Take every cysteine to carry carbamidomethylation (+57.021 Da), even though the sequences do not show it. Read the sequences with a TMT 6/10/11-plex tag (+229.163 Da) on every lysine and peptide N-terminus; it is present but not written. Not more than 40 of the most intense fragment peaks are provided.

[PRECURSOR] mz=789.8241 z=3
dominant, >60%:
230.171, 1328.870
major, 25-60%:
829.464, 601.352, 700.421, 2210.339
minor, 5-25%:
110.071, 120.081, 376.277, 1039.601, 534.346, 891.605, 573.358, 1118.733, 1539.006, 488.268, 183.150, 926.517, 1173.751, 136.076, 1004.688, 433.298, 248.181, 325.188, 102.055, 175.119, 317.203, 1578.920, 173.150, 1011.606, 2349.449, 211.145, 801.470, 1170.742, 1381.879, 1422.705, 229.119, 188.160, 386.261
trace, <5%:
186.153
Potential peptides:
* SGGGIVEPIPLNIKTGK, 99%
Molecular formula: C99[13C]12H190N23[15N]3O29 | Theoretical neutral mass: 2366.4506 Da | Matched intensity: 76% | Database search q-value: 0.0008 | From protein: G patch domain-containing protein 11 (GPATCH11, Q8N954) | Residues: 117-133
Ion assignments:
* 376.277 = y1
* 433.298 = y2
* 534.346 = y3
* 891.605 = y4
* 1004.688 = y5
* 1118.733 = y6
* 1328.870 = y8
* 1539.006 = y10
* 317.203 = b1
* 488.268 = b4
* 601.352 = b5
* 700.421 = b6
* 829.464 = b7
* 926.517 = b8
* 1039.601 = b9
* 573.358 = a5
* 801.470 = a7
* 1011.606 = a9
* 183.150 = internal-PI-CO
* 211.145 = internal-PI
* 229.119 = internal-VE
* 325.188 = internal-PLN
* 102.055 = imm E
* 230.171 = whole tag

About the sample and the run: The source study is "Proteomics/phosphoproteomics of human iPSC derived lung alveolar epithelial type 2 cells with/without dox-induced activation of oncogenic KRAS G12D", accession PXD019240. Taxonomy: Homo sapiens. Cleavage enzyme: trypsin. The instrument was Q Exactive HF-X. Where isotope peaks gave a fragment's charge, it was converted to its singly charged m/z.